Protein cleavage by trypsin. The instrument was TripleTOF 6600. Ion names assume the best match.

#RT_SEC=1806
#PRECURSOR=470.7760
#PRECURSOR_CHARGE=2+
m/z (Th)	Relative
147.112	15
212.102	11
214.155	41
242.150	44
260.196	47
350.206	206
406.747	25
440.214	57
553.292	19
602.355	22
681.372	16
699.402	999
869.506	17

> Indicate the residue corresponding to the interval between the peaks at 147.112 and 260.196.
Subtraction gives 113.084, which matches the residue mass of leucine or isoleucine (L/I) (113.084).

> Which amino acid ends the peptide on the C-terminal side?
Residue: lysine (K).

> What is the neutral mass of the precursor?
The value is 939.537 Da, the product of (m/z − 1.00728) and 2.

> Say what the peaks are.
147.112: y1 +K | 260.196: y2 +L | 602.355: y5 +NLD | 699.402: y6 +P | 350.206: y6++ | 406.747: y7++ +I | 869.506: y8 +G | 242.150: b3 +AGI | 214.155: a3 | 212.102: internal PN | 440.214: internal PNLD

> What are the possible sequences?
AGIPNLDLK
How sure: confident, 99%

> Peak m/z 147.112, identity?
That peak, m/z 147.112, is y1: the last residue (K), charge 1+.

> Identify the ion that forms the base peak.
m/z 699.402 is identified as y6, representing the last 6 residues (PNLDLK), charge 1+.